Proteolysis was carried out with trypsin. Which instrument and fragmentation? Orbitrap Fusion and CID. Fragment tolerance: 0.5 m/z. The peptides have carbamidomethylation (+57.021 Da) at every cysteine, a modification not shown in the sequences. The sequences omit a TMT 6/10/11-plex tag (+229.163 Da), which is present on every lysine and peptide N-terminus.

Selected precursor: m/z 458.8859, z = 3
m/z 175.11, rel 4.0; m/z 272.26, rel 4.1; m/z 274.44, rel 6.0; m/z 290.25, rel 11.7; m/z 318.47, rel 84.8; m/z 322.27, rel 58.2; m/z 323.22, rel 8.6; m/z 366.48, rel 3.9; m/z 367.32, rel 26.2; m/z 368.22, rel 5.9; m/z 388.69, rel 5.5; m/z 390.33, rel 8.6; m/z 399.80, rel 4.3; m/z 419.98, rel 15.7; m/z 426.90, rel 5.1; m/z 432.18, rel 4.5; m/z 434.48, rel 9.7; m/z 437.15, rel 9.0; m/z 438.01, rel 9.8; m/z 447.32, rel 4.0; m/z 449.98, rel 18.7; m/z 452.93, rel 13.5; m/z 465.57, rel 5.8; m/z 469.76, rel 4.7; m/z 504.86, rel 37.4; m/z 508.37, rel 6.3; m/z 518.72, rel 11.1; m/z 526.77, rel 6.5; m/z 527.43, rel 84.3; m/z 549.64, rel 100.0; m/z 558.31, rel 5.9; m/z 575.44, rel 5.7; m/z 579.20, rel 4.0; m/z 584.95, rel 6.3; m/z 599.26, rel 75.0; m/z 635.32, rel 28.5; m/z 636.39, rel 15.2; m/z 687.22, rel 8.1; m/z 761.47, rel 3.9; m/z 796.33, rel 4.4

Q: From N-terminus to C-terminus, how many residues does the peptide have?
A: 9 residues in total.

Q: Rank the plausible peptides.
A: HPDCQADFR, probability 99%

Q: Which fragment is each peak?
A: y1 = 175.11, b3^2+ = 290.25, y5^2+ = 318.47, y2 = 322.27, b1 = 367.32, b1 isotope = 368.22, b5^2+ = 434.48, y3 = 437.15, parent-H2O^3+ = 452.93, b6^2+ = 469.76, y8^2+ = 504.86, y4 = 508.37, b7^2+ = 527.43, y6 = 796.33

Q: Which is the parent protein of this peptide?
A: Uncharacterized protein (PAPYR_4138, A0ABQ8UKK4), residues 1194 to 1202.

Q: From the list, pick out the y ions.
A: y1, y2, y3, y4, y5, y6 and y8.